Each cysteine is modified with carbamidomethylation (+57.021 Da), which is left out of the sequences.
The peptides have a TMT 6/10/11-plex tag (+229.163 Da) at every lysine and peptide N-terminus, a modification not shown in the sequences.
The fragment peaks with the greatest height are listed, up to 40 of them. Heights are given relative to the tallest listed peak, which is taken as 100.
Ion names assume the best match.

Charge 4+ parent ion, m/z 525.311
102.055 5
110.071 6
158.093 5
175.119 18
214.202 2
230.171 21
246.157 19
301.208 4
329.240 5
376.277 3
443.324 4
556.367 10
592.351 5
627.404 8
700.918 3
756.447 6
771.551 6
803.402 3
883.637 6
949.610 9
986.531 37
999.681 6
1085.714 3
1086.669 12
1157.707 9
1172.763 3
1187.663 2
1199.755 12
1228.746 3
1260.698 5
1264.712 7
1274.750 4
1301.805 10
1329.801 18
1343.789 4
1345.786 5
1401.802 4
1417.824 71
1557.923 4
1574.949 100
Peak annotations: y1 (376.277), y3 (592.351), y4 (949.610), y5 (1086.669), y6 (1157.707), y7 (1228.746), b1 (329.240), b3 (556.367), b4 (627.404), b5 (756.447), immonium E (102.055), immonium H (110.071), cleaved tag (230.171)
Best candidate: VINAENAAHKSEK - 0.99
Modified residues: only the fixed ones
Intensity explained: 22%
Precursor neutral mass: 2097.215 Da
Residues the ladder does not order: I2-N3, S11-E12

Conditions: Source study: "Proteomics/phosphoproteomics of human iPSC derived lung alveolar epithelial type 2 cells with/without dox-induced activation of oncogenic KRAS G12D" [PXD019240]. Biological source: Homo sapiens. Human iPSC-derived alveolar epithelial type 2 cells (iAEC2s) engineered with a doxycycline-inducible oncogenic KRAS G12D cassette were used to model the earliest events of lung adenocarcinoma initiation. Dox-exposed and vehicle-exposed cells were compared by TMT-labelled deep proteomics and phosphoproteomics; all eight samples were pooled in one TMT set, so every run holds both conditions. Experimental condition: strain: iPSC line with NKX2-1 GFP and SFTPC tdTomato reporters; material: iPSC-derived alveolar epithelial type 2 cells; genotype: doxycycline-inducible KRAS G12D in AAVS1; extract: whole proteome; tmt mix: doxycycline vs vehicle. The proteins were cleaved with trypsin. Data acquired on Q Exactive HF-X. Peaks come from MaxQuant's processed lists, in which most multiply charged fragments are given as 1+.